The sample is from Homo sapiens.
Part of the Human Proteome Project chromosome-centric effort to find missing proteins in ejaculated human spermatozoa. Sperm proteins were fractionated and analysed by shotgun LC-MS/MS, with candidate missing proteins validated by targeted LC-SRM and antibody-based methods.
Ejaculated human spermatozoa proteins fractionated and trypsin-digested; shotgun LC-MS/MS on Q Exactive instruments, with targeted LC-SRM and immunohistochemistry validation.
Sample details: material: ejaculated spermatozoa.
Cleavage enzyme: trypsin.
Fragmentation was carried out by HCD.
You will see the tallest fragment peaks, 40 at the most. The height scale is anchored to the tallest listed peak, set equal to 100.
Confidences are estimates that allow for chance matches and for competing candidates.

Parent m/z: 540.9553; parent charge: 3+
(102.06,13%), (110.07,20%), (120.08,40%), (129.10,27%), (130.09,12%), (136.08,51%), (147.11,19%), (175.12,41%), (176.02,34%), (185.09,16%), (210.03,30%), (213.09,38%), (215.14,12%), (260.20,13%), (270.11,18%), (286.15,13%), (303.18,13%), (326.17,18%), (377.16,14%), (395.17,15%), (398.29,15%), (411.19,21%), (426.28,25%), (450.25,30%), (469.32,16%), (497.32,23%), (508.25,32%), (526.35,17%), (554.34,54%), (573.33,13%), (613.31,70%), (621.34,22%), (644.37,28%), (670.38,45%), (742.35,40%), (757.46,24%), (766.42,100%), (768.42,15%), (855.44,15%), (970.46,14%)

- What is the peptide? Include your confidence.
  RGLVAGPDLEYFQR
Certainty: 99%
Competing matches: none close

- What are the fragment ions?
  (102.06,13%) [imm(E)], (110.07,20%) [?], (120.08,40%) [imm(F)], (129.10,27%) [?], (130.09,12%) [?], (136.08,51%) [imm(Y)], (147.11,19%) [?], (175.12,41%) [y1+], (176.02,34%) [?], (185.09,16%) [internal-PD-CO], (210.03,30%) [?], (213.09,38%) [internal-PD], (215.14,12%) [?], (260.20,13%) [?], (270.11,18%) [internal-GPD], (286.15,13%) [y2-NH3+], (303.18,13%) [y2+], (326.17,18%) [internal-PDL], (377.16,14%) [?], (395.17,15%) [?], (398.29,15%) [a4+], (411.19,21%) [?], (426.28,25%) [b4+], (450.25,30%) [y3+], (469.32,16%) [a5+], (497.32,23%) [b5+], (508.25,32%) [?], (526.35,17%) [a6+], (554.34,54%) [b6+], (573.33,13%) [?], (613.31,70%) [y4+], (621.34,22%) [?], (644.37,28%) [?], (670.38,45%) [?], (742.35,40%) [y5+], (757.46,24%) [?], (766.42,100%) [b8+], (768.42,15%) [?], (855.44,15%) [y6+], (970.46,14%) [y7+]

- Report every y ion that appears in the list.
  y1, y2, y3, y4, y5, y6 and y7.